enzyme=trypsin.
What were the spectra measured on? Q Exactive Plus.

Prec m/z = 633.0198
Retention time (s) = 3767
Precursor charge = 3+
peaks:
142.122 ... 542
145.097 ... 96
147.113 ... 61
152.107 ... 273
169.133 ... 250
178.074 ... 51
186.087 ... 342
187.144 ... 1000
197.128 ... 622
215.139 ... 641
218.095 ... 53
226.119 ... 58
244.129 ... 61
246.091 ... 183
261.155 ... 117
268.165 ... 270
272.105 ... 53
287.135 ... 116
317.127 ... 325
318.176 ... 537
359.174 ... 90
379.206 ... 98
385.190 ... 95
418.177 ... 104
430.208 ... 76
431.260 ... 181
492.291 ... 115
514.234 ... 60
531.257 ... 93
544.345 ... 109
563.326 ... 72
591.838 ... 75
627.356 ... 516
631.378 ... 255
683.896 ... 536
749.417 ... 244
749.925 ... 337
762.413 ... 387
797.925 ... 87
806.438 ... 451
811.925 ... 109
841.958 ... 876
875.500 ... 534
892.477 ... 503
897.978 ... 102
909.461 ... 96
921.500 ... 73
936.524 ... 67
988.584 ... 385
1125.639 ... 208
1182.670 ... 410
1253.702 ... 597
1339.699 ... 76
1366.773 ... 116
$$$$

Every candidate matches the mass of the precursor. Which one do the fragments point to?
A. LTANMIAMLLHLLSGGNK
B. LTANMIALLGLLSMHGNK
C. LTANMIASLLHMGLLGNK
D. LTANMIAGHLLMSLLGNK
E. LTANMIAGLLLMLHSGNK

LTANMIAGHLLMSLLGNK, labeled D.

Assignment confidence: secure
Assigned peaks: 147.113: y_1 +K, 261.155: y_2 +N, 318.176: y_3 +G, 431.260: y_4 +L, 544.345: y_5 +L, 631.378: y_6 +S, 762.413: y_7 +M, 875.500: y_8 +L, 988.584: y_9 +L, 1125.639: y_10 +H, 563.326: y_10 2+, 1182.670: y_11 +G, 591.838: y_11 2+, 1253.702: y_12 +A, 627.356: y_12 2+, 1366.773: y_13 +I, 683.896: y_13 2+, 749.417: y_14 2+ +M, 806.438: y_15 2+ +N, 841.958: y_16 2+ +A, 892.477: y_17 2+ +T, 215.139: b_2 +LT, 531.257: b_5 +ANM, 909.461: b_9, 244.129: y_2-NH3, 797.925: y_15-NH3 2+, 197.128: b_2-H2O, 268.165: b_3-H2O, 514.234: b_5-NH3, 187.144: a_2, 186.087: int. AN, 218.095: int. NM-CO, 246.091: int. NM, 287.135: int. TAN, 317.127: int. ANM, 359.174: int. NMI, 379.206: int. IAGH, 418.177: int. TANM, 749.925: y_14 2+ isotope